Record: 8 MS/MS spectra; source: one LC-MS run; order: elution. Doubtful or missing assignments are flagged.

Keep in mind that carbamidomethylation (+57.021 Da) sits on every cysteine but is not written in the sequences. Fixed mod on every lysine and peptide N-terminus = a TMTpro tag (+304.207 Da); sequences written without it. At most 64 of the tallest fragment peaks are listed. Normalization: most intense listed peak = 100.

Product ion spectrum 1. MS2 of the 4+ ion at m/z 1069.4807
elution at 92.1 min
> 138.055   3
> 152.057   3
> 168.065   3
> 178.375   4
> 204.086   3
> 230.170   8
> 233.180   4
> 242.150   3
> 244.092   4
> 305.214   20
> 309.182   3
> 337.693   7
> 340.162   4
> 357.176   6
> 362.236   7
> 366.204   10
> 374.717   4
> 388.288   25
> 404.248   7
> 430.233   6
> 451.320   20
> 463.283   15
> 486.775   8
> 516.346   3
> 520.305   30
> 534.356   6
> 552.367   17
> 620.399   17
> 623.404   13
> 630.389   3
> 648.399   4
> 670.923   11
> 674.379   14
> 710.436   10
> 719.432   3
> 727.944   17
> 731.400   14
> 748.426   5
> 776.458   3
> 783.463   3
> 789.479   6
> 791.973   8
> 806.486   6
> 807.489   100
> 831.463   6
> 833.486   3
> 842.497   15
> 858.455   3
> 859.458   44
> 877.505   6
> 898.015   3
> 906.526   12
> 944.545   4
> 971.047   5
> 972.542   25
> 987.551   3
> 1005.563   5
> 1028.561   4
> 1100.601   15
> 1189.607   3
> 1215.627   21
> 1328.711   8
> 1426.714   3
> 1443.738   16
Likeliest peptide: GTGPGGQLQDLDCS(+79.97)S(+79.97)S(+79.97)DDEGATQNTKPSATK (confidence 0.95)
Modifications: phosphorylation on S14, phosphorylation on S15 and phosphorylation on S16; Chemical formula: C147[13C]21H278N41[15N]6O73P3S; Calculated mass: 4273.8946 Da; Share of listed intensity explained: 81%; Protein: Signal recognition particle receptor subunit alpha (Srpra, Q9DBG7); Protein's organism: Mus musculus; Order taken from the database: P4-G5, C13-D17, G20-A21
Interpreted peaks:
> 138.055   3 [unassigned]
> 152.057   3 [unassigned]
> 168.065   3 [unassigned]
> 178.375   4 [unassigned]
> 204.086   3 [unassigned]
> 230.170   8 [unassigned]
> 233.180   4 [unassigned]
> 242.150   3 [internal QL]
> 244.092   4 [internal QD]
> 305.214   20 [tag ion]
> 309.182   3 [unassigned]
> 337.693   7 [unassigned]
> 340.162   4 [internal PGGQ]
> 357.176   6 [internal LQD]
> 362.236   7 [b(1)]
> 366.204   10 [unassigned]
> 374.717   4 [unassigned]
> 388.288   25 [unassigned]
> 404.248   7 [y(5)^2]
> 430.233   6 [unassigned]
> 451.320   20 [y(1)]
> 463.283   15 [b(2)]
> 486.775   8 [unassigned]
> 516.346   3 [unassigned]
> 520.305   30 [b(3)]
> 534.356   6 [y(2)-H2O]
> 552.367   17 [y(2)]
> 620.399   17 [y(6)^2]
> 623.404   13 [y(3)]
> 630.389   3 [internal NTK-H2O]
> 648.399   4 [internal NTK]
> 670.923   11 [y(7)^2]
> 674.379   14 [b(5)]
> 710.436   10 [y(4)]
> 719.432   3 [y(8)-NH3^2]
> 727.944   17 [y(8)^2]
> 731.400   14 [b(6)]
> 748.426   5 [unassigned]
> 776.458   3 [internal QNTK]
> 783.463   3 [y(9)-NH3^2]
> 789.479   6 [y(5)-H2O]
> 791.973   8 [y(9)^2]
> 806.486   6 [unassigned]
> 807.489   100 [y(5)]
> 831.463   6 [a(7)]
> 833.486   3 [y(10)-H2O^2]
> 842.497   15 [y(10)^2]
> 858.455   3 [unassigned]
> 859.458   44 [b(7)]
> 877.505   6 [unassigned]
> 898.015   3 [y(12)-NH3^2]
> 906.526   12 [y(12)^2]
> 944.545   4 [a(8)]
> 971.047   5 [y(13)^2]
> 972.542   25 [b(8)]
> 987.551   3 [unassigned]
> 1005.563   5 [unassigned]
> 1028.561   4 [y(14)^2]
> 1100.601   15 [b(9)]
> 1189.607   3 [unassigned]
> 1215.627   21 [b(10)]
> 1328.711   8 [b(11)]
> 1426.714   3 [b(12)-NH3]
> 1443.738   16 [b(12)]

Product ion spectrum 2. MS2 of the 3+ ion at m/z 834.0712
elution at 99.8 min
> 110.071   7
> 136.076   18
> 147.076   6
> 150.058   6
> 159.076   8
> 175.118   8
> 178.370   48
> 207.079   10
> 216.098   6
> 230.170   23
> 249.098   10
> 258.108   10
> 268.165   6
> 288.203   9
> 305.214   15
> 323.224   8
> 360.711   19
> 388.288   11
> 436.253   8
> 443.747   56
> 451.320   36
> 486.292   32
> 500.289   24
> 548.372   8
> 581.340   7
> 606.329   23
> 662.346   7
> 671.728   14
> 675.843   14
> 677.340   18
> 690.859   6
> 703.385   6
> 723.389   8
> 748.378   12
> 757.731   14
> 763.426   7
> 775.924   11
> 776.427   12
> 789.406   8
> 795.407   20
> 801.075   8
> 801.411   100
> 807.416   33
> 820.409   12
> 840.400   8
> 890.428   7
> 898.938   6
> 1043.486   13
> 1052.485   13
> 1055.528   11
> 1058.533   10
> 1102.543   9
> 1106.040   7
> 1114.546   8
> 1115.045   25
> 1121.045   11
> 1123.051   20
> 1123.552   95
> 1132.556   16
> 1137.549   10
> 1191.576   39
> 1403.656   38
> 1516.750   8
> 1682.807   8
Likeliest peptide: MQRPS(+79.97)LPDLSRPNTASGTGM (confidence 0.90)
Modifications: phosphorylation on S5; Chemical formula: C94[13C]7H172N29[15N]2O36PS2; Calculated mass: 2499.1936 Da; Share of listed intensity explained: 34%; Protein: WAS/WASL-interacting protein family member 2 (Wipf2, Q6PEV3); Protein's organism: Mus musculus; Termini: one end was not made by the enzyme; Order taken from the database: Q2-R3, P4-S5, P7-D8, L9-T18
Interpreted peaks:
> 110.071   7 [unassigned]
> 136.076   18 [unassigned]
> 147.076   6 [unassigned]
> 150.058   6 [y(1)]
> 159.076   8 [unassigned]
> 175.118   8 [unassigned]
> 178.370   48 [unassigned]
> 207.079   10 [y(2)]
> 216.098   6 [internal ASG]
> 230.170   23 [unassigned]
> 249.098   10 [unassigned]
> 258.108   10 [unassigned]
> 268.165   6 [unassigned]
> 288.203   9 [unassigned]
> 305.214   15 [tag ion]
> 323.224   8 [unassigned]
> 360.711   19 [b(3)^2]
> 388.288   11 [unassigned]
> 436.253   8 [b(1)]
> 443.747   56 [b(5)-H3PO4^2]
> 451.320   36 [unassigned]
> 486.292   32 [unassigned]
> 500.289   24 [b(6)-H3PO4^2]
> 548.372   8 [unassigned]
> 581.340   7 [unassigned]
> 606.329   23 [b(8)-H3PO4^2]
> 662.346   7 [unassigned]
> 671.728   14 [unassigned]
> 675.843   14 [unassigned]
> 677.340   18 [unassigned]
> 690.859   6 [unassigned]
> 703.385   6 [b(3)-NH3]
> 723.389   8 [unassigned]
> 748.378   12 [unassigned]
> 757.731   14 [unassigned]
> 763.426   7 [unassigned]
> 775.924   11 [unassigned]
> 776.427   12 [unassigned]
> 789.406   8 [unassigned]
> 795.407   20 [unassigned]
> 801.075   8 [unassigned]
> 801.411   100 [precursor-H3PO4^3]
> 807.416   33 [unassigned]
> 820.409   12 [unassigned]
> 840.400   8 [unassigned]
> 890.428   7 [unassigned]
> 898.938   6 [unassigned]
> 1043.486   13 [unassigned]
> 1052.485   13 [unassigned]
> 1055.528   11 [unassigned]
> 1058.533   10 [unassigned]
> 1102.543   9 [unassigned]
> 1106.040   7 [unassigned]
> 1114.546   8 [unassigned]
> 1115.045   25 [unassigned]
> 1121.045   11 [unassigned]
> 1123.051   20 [unassigned]
> 1123.552   95 [unassigned]
> 1132.556   16 [unassigned]
> 1137.549   10 [unassigned]
> 1191.576   39 [y(12)]
> 1403.656   38 [y(14)]
> 1516.750   8 [y(15)]
> 1682.807   8 [y(17)-H3PO4]

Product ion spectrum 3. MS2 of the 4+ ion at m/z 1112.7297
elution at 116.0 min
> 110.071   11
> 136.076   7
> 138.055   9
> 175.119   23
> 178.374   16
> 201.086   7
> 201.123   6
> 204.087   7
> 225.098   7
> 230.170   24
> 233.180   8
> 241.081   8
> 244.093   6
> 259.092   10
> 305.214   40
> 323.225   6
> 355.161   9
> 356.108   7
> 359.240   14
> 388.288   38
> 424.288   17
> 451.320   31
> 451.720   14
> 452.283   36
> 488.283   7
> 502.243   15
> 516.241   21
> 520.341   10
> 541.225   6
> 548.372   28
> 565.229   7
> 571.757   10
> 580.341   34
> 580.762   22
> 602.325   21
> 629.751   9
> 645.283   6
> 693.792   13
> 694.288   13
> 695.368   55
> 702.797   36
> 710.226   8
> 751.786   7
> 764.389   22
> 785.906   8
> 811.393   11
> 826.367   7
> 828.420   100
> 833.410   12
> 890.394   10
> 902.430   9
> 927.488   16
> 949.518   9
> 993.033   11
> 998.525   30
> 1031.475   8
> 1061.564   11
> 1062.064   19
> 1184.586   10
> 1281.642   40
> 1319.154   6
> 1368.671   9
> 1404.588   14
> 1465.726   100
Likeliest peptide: FQDS(+79.97)S(+79.97)S(+79.97)EEEDIAEEADHSKPSPGEAVPENEAIR (confidence 0.90)
Modifications: phosphorylation on S4, phosphorylation on S5 and phosphorylation on S6; Chemical formula: C165[13C]14H280N43[15N]4O78P3; Calculated mass: 4446.8952 Da; Share of listed intensity explained: 62%; Protein: Nucleolar protein 8 (Nol8, Q3UHX0); Protein's organism: Mus musculus; Order taken from the database: S4-I11, A12-D16, G23-E24, P27-E28, A31-I32
Interpreted peaks:
> 110.071   11 [imm. H]
> 136.076   7 [unassigned]
> 138.055   9 [unassigned]
> 175.119   23 [y(1)]
> 178.374   16 [unassigned]
> 201.086   7 [internal AE]
> 201.123   6 [unassigned]
> 204.087   7 [unassigned]
> 225.098   7 [internal HS]
> 230.170   24 [unassigned]
> 233.180   8 [unassigned]
> 241.081   8 [internal EE-H2O]
> 244.093   6 [internal QD]
> 259.092   10 [internal EE]
> 305.214   40 [tag ion]
> 323.225   6 [unassigned]
> 355.161   9 [internal PGEA]
> 356.108   7 [unassigned]
> 359.240   14 [y(3)]
> 388.288   38 [unassigned]
> 424.288   17 [a(1)]
> 451.320   31 [unassigned]
> 451.720   14 [unassigned]
> 452.283   36 [b(1)]
> 488.283   7 [y(4)]
> 502.243   15 [unassigned]
> 516.241   21 [unassigned]
> 520.341   10 [internal SK]
> 541.225   6 [internal PENEA]
> 548.372   28 [unassigned]
> 565.229   7 [unassigned]
> 571.757   10 [unassigned]
> 580.341   34 [b(2)]
> 580.762   22 [unassigned]
> 602.325   21 [y(5)]
> 629.751   9 [unassigned]
> 645.283   6 [unassigned]
> 693.792   13 [unassigned]
> 694.288   13 [unassigned]
> 695.368   55 [b(3)]
> 702.797   36 [unassigned]
> 710.226   8 [unassigned]
> 751.786   7 [unassigned]
> 764.389   22 [b(4)-H3PO4]
> 785.906   8 [unassigned]
> 811.393   11 [y(7)-NH3]
> 826.367   7 [unassigned]
> 828.420   100 [y(7)]
> 833.410   12 [unassigned]
> 890.394   10 [unassigned]
> 902.430   9 [unassigned]
> 927.488   16 [y(8)]
> 949.518   9 [y(15)^2]
> 993.033   11 [y(16)^2]
> 998.525   30 [y(9)]
> 1031.475   8 [unassigned]
> 1061.564   11 [y(17)^2]
> 1062.064   19 [y(17)^2 13C]
> 1184.586   10 [y(11)]
> 1281.642   40 [y(12)]
> 1319.154   6 [y(22)^2]
> 1368.671   9 [y(13)]
> 1404.588   14 [unassigned]
> 1465.726   100 [y(14)]

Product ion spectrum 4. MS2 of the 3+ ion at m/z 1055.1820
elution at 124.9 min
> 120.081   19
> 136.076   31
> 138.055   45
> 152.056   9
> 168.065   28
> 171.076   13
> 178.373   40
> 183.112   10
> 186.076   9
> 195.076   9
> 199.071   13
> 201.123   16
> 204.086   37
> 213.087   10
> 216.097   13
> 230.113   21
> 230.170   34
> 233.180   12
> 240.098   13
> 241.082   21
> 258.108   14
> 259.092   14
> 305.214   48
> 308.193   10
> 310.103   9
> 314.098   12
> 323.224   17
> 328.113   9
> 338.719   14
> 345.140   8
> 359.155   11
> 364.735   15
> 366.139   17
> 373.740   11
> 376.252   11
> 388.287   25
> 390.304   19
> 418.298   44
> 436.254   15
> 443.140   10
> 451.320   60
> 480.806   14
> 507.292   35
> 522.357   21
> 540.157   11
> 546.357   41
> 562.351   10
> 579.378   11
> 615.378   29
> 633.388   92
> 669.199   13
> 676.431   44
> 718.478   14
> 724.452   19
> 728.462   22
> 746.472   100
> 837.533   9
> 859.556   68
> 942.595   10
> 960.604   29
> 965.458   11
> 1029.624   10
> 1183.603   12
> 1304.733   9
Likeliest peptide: LQSLLTSQEN(+0.98)S(+79.97)STTSPARNSLTQEVS (confidence 0.50); LQSLLTSQENSSTTSPARNS(+79.97)LTQEVS at M+1 (confidence 0.10); LQSLLTSQENSSTTSPARNSLT(+79.97)QEVS at M+1 (confidence 0.05); LQSLLTSQENS(+79.97)STTSPARN(+0.98)SLTQEVS (confidence 0.05)
Interpreted peaks under the best match:
> 120.081   19 [unassigned]
> 136.076   31 [unassigned]
> 138.055   45 [unassigned]
> 152.056   9 [unassigned]
> 168.065   28 [unassigned]
> 171.076   13 [unassigned]
> 178.373   40 [unassigned]
> 183.112   10 [unassigned]
> 186.076   9 [unassigned]
> 195.076   9 [unassigned]
> 199.071   13 [unassigned]
> 201.123   16 [unassigned]
> 204.086   37 [unassigned]
> 213.087   10 [unassigned]
> 216.097   13 [unassigned]
> 230.113   21 [unassigned]
> 230.170   34 [unassigned]
> 233.180   12 [unassigned]
> 240.098   13 [unassigned]
> 241.082   21 [unassigned]
> 258.108   14 [unassigned]
> 259.092   14 [unassigned]
> 305.214   48 [tag ion]
> 308.193   10 [unassigned]
> 310.103   9 [unassigned]
> 314.098   12 [unassigned]
> 323.224   17 [unassigned]
> 328.113   9 [unassigned]
> 338.719   14 [unassigned]
> 345.140   8 [internal SQE]
> 359.155   11 [internal TQE]
> 364.735   15 [unassigned]
> 366.139   17 [unassigned]
> 373.740   11 [unassigned]
> 376.252   11 [unassigned]
> 388.287   25 [unassigned]
> 390.304   19 [a(1)]
> 418.298   44 [b(1)]
> 436.254   15 [unassigned]
> 443.140   10 [unassigned]
> 451.320   60 [unassigned]
> 480.806   14 [unassigned]
> 507.292   35 [unassigned]
> 522.357   21 [unassigned]
> 540.157   11 [unassigned]
> 546.357   41 [b(2)]
> 562.351   10 [unassigned]
> 579.378   11 [unassigned]
> 615.378   29 [b(3)-H2O]
> 633.388   92 [b(3)]
> 669.199   13 [unassigned]
> 676.431   44 [unassigned]
> 718.478   14 [a(4)]
> 724.452   19 [unassigned]
> 728.462   22 [b(4)-H2O]
> 746.472   100 [b(4)]
> 837.533   9 [unassigned]
> 859.556   68 [b(5)]
> 942.595   10 [b(6)-H2O]
> 960.604   29 [b(6)]
> 965.458   11 [unassigned]
> 1029.624   10 [b(7)-H2O]
> 1183.603   12 [y(11)-H2O]
> 1304.733   9 [b(9)]

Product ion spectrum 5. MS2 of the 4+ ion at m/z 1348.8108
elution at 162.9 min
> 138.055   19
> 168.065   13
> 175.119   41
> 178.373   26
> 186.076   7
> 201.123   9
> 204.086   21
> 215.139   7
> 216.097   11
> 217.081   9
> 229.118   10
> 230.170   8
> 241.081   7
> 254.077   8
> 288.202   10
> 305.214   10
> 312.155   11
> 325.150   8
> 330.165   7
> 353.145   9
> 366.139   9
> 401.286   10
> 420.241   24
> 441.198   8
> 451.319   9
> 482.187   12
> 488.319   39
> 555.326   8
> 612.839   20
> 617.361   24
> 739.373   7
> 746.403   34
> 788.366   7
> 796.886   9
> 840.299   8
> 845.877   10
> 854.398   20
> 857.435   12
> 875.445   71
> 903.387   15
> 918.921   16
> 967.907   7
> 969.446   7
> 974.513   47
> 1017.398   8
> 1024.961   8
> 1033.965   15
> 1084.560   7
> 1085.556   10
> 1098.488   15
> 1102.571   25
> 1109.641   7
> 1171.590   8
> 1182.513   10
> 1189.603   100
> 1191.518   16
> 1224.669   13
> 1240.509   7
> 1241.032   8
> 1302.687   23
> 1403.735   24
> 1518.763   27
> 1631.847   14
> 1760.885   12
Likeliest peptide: DKQEDS(+79.97)S(+79.97)DDDETEEGEVEDENSS(+79.97)DVELDTLSQVEEESLLR (confidence 0.45); DKQEDS(+79.97)S(+79.97)DDDETEEGEVEDENS(+79.97)SDVELDTLSQVEEESLLR (confidence 0.45)
Localization is not certain.
Protein: Nuclear cap-binding protein subunit 3 (Ncbp3, Q8BZR9); Protein's organism: Mus musculus
Interpreted peaks under the best match:
> 138.055   19 [unassigned]
> 168.065   13 [unassigned]
> 175.119   41 [y(1)]
> 178.373   26 [unassigned]
> 186.076   7 [unassigned]
> 201.123   9 [internal LS]
> 204.086   21 [unassigned]
> 215.139   7 [internal TL]
> 216.097   11 [internal SQ]
> 217.081   9 [internal DT]
> 229.118   10 [internal EV]
> 230.170   8 [unassigned]
> 241.081   7 [unassigned]
> 254.077   8 [unassigned]
> 288.202   10 [y(2)]
> 305.214   10 [tag ion]
> 312.155   11 [internal LDT-H2O]
> 325.150   8 [unassigned]
> 330.165   7 [internal LDT]
> 353.145   9 [unassigned]
> 366.139   9 [unassigned]
> 401.286   10 [y(3)]
> 420.241   24 [b(1)]
> 441.198   8 [unassigned]
> 451.319   9 [unassigned]
> 482.187   12 [unassigned]
> 488.319   39 [y(4)]
> 555.326   8 [b(4)^2]
> 612.839   20 [b(5)^2]
> 617.361   24 [y(5)]
> 739.373   7 [unassigned]
> 746.403   34 [y(6)]
> 788.366   7 [b(8)-H3PO4^2]
> 796.886   9 [unassigned]
> 840.299   8 [unassigned]
> 845.877   10 [b(9)-H3PO4^2]
> 854.398   20 [unassigned]
> 857.435   12 [y(7)-H2O]
> 875.445   71 [y(7)]
> 903.387   15 [b(10)-H3PO4^2]
> 918.921   16 [unassigned]
> 967.907   7 [b(11)-H3PO4^2]
> 969.446   7 [unassigned]
> 974.513   47 [y(8)]
> 1017.398   8 [unassigned]
> 1024.961   8 [unassigned]
> 1033.965   15 [unassigned]
> 1084.560   7 [y(9)-H2O]
> 1085.556   10 [y(9)-H2O 13C]
> 1098.488   15 [unassigned]
> 1102.571   25 [y(9)]
> 1109.641   7 [b(4)]
> 1171.590   8 [y(10)-H2O]
> 1182.513   10 [unassigned]
> 1189.603   100 [y(10)]
> 1191.518   16 [unassigned]
> 1224.669   13 [b(5)]
> 1240.509   7 [b(16)-H3PO4^2]
> 1241.032   8 [unassigned]
> 1302.687   23 [y(11)]
> 1403.735   24 [y(12)]
> 1518.763   27 [y(13)]
> 1631.847   14 [y(14)]
> 1760.885   12 [y(15)]

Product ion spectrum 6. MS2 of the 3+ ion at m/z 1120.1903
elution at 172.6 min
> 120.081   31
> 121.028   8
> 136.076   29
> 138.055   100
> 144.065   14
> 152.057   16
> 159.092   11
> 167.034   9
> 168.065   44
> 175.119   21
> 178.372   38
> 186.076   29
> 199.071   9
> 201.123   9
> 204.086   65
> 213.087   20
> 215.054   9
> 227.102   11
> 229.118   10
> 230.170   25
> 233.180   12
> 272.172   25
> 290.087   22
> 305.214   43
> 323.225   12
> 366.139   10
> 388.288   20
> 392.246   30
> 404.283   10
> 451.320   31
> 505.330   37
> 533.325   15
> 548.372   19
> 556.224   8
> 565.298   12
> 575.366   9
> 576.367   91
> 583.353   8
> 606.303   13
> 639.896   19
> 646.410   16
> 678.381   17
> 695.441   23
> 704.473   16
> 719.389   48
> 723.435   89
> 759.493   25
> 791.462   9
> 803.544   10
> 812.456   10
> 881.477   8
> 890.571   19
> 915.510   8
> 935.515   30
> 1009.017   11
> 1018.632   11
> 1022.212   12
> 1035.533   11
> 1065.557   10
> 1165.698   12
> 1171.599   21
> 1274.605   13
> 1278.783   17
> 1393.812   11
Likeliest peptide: SLAFPDLS(+79.97)EGS(+79.97)S(+79.97)TEDLFQSVKPR (confidence 0.80); SLAFPDLS(+79.97)EGS(+79.97)ST(+79.97)EDLFQSVKPR (confidence 0.05); SLAFPDLS(+79.97)EGSS(+79.97)T(+79.97)EDLFQSVKPR (confidence 0.05)
Localization is not certain.
Protein: WASH complex subunit 2 (Washc2, Q6PGL7); Protein's organism: Mus musculus
Interpreted peaks under the best match:
> 120.081   31 [imm. F]
> 121.028   8 [unassigned]
> 136.076   29 [unassigned]
> 138.055   100 [unassigned]
> 144.065   14 [unassigned]
> 152.057   16 [unassigned]
> 159.092   11 [unassigned]
> 167.034   9 [unassigned]
> 168.065   44 [unassigned]
> 175.119   21 [y(1)]
> 178.372   38 [unassigned]
> 186.076   29 [unassigned]
> 199.071   9 [unassigned]
> 201.123   9 [unassigned]
> 204.086   65 [unassigned]
> 213.087   20 [unassigned]
> 215.054   9 [unassigned]
> 227.102   11 [unassigned]
> 229.118   10 [unassigned]
> 230.170   25 [unassigned]
> 233.180   12 [unassigned]
> 272.172   25 [y(2)]
> 290.087   22 [unassigned]
> 305.214   43 [tag ion]
> 323.225   12 [unassigned]
> 366.139   10 [unassigned]
> 388.288   20 [unassigned]
> 392.246   30 [b(1)]
> 404.283   10 [unassigned]
> 451.320   31 [unassigned]
> 505.330   37 [b(2)]
> 533.325   15 [unassigned]
> 548.372   19 [a(3)]
> 556.224   8 [unassigned]
> 565.298   12 [unassigned]
> 575.366   9 [unassigned]
> 576.367   91 [b(3)]
> 583.353   8 [y(7)^2]
> 606.303   13 [unassigned]
> 639.896   19 [y(8)^2]
> 646.410   16 [unassigned]
> 678.381   17 [unassigned]
> 695.441   23 [a(4)]
> 704.473   16 [y(3)]
> 719.389   48 [unassigned]
> 723.435   89 [b(4)]
> 759.493   25 [unassigned]
> 791.462   9 [unassigned]
> 803.544   10 [y(4)]
> 812.456   10 [y(11)^2]
> 881.477   8 [unassigned]
> 890.571   19 [y(5)]
> 915.510   8 [unassigned]
> 935.515   30 [b(6)]
> 1009.017   11 [unassigned]
> 1018.632   11 [y(6)]
> 1022.212   12 [unassigned]
> 1035.533   11 [unassigned]
> 1065.557   10 [unassigned]
> 1165.698   12 [y(7)]
> 1171.599   21 [unassigned]
> 1274.605   13 [unassigned]
> 1278.783   17 [y(8)]
> 1393.812   11 [y(9)]

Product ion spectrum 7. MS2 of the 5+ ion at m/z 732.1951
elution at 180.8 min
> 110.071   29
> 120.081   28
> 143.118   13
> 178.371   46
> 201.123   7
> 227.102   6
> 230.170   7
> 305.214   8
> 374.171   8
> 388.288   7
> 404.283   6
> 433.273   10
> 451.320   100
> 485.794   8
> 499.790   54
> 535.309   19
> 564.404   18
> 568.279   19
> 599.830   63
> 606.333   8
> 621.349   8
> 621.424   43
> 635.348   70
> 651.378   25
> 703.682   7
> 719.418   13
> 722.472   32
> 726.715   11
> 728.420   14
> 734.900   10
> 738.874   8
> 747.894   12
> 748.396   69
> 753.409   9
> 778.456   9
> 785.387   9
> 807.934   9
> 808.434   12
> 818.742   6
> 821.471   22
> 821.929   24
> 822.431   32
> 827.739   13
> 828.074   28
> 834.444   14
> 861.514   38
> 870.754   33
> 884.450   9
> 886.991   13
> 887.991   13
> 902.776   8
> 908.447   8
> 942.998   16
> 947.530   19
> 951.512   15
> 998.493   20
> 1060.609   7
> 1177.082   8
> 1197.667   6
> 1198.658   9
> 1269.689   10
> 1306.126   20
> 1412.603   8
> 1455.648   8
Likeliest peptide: QFAPIHAEAPEFIEMSVEQEILVTGIK, carrying a sodium ion in place of a proton (+21.982 Da) at an undetermined site (confidence 0.90)
Protein: ATP synthase F(1) complex catalytic subunit beta, mitochondrial (Atp5f1b, P56480); Protein's organism: Mus musculus
Interpreted peaks:
> 110.071   29 [imm. H]
> 120.081   28 [imm. F]
> 143.118   13 [unassigned]
> 178.371   46 [unassigned]
> 201.123   7 [internal VT]
> 227.102   6 [internal PE]
> 230.170   7 [unassigned]
> 305.214   8 [tag ion]
> 374.171   8 [internal PEF]
> 388.288   7 [unassigned]
> 404.283   6 [unassigned]
> 433.273   10 [b(1)]
> 451.320   100 [y(1)]
> 485.794   8 [unassigned]
> 499.790   54 [b(6)^2]
> 535.309   19 [b(7)^2]
> 564.404   18 [y(2)]
> 568.279   19 [unassigned]
> 599.830   63 [b(8)^2]
> 606.333   8 [unassigned]
> 621.349   8 [unassigned]
> 621.424   43 [y(3)]
> 635.348   70 [b(9)^2]
> 651.378   25 [b(3)]
> 703.682   7 [unassigned]
> 719.418   13 [y(10)-H2O^2]
> 722.472   32 [y(4)]
> 726.715   11 [unassigned]
> 728.420   14 [y(10)^2]
> 734.900   10 [unassigned]
> 738.874   8 [unassigned]
> 747.894   12 [unassigned]
> 748.396   69 [b(11)^2]
> 753.409   9 [unassigned]
> 778.456   9 [unassigned]
> 785.387   9 [unassigned]
> 807.934   9 [unassigned]
> 808.434   12 [unassigned]
> 818.742   6 [unassigned]
> 821.471   22 [y(12)^2]
> 821.929   24 [b(12)^2]
> 822.431   32 [b(12)^2 13C]
> 827.739   13 [unassigned]
> 828.074   28 [unassigned]
> 834.444   14 [unassigned]
> 861.514   38 [b(5)]
> 870.754   33 [unassigned]
> 884.450   9 [unassigned]
> 886.991   13 [y(13)^2]
> 887.991   13 [unassigned]
> 902.776   8 [unassigned]
> 908.447   8 [unassigned]
> 942.998   16 [b(14)^2]
> 947.530   19 [unassigned]
> 951.512   15 [y(14)^2]
> 998.493   20 [unassigned]
> 1060.609   7 [unassigned]
> 1177.082   8 [b(18)^2]
> 1197.667   6 [unassigned]
> 1198.658   9 [b(8)]
> 1269.689   10 [b(9)]
> 1306.126   20 [unassigned]
> 1412.603   8 [unassigned]
> 1455.648   8 [unassigned]

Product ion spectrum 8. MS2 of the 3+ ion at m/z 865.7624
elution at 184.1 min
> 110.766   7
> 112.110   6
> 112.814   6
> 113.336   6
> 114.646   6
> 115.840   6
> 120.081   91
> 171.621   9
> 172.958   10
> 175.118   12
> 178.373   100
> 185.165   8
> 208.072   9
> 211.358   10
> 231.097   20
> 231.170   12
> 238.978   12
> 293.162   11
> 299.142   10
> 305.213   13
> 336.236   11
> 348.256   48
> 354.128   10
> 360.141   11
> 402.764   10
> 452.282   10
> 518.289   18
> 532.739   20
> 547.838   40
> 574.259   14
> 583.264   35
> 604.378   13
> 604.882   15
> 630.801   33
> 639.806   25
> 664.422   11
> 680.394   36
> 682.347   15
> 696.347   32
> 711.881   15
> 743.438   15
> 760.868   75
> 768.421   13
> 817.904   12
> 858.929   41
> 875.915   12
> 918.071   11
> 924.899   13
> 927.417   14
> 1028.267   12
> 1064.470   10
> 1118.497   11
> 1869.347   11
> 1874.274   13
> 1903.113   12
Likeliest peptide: GSS(+79.97)PDVHTLLEITEESDAVLV (confidence 0.75); GS(+79.97)SPDVHTLLEITEESDAVLV (confidence 0.15)
Localization is not certain.
Protein: Caveolae-associated protein 1 (Cavin1, O54724); Protein's organism: Mus musculus
Interpreted peaks under the best match:
> 110.766   7 [unassigned]
> 112.110   6 [unassigned]
> 112.814   6 [unassigned]
> 113.336   6 [unassigned]
> 114.646   6 [unassigned]
> 115.840   6 [unassigned]
> 120.081   91 [unassigned]
> 171.621   9 [unassigned]
> 172.958   10 [unassigned]
> 175.118   12 [unassigned]
> 178.373   100 [unassigned]
> 185.165   8 [unassigned]
> 208.072   9 [unassigned]
> 211.358   10 [unassigned]
> 231.097   20 [unassigned]
> 231.170   12 [y(2)]
> 238.978   12 [unassigned]
> 293.162   11 [unassigned]
> 299.142   10 [unassigned]
> 305.213   13 [tag ion]
> 336.236   11 [unassigned]
> 348.256   48 [unassigned]
> 354.128   10 [unassigned]
> 360.141   11 [internal TEE]
> 402.764   10 [unassigned]
> 452.282   10 [unassigned]
> 518.289   18 [b(3)-H3PO4]
> 532.739   20 [b(7)^2]
> 547.838   40 [unassigned]
> 574.259   14 [b(8)-H2O^2]
> 583.264   35 [b(8)^2]
> 604.378   13 [unassigned]
> 604.882   15 [unassigned]
> 630.801   33 [b(9)-H2O^2]
> 639.806   25 [b(9)^2]
> 664.422   11 [unassigned]
> 680.394   36 [unassigned]
> 682.347   15 [unassigned]
> 696.347   32 [b(10)^2]
> 711.881   15 [b(11)-H3PO4^2]
> 743.438   15 [unassigned]
> 760.868   75 [b(11)^2]
> 768.421   13 [b(12)-H3PO4^2]
> 817.904   12 [unassigned]
> 858.929   41 [b(13)-H2O^2]
> 875.915   12 [unassigned]
> 918.071   11 [unassigned]
> 924.899   13 [unassigned]
> 927.417   14 [b(6)]
> 1028.267   12 [unassigned]
> 1064.470   10 [b(7)]
> 1118.497   11 [unassigned]
> 1869.347   11 [unassigned]
> 1874.274   13 [unassigned]
> 1903.113   12 [unassigned]

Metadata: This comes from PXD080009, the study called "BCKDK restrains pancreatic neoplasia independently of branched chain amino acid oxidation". The material is from Mus musculus. The digest was prepared with trypsin. Instrument used: Orbitrap Fusion Lumos. Fragmentation used: HCD.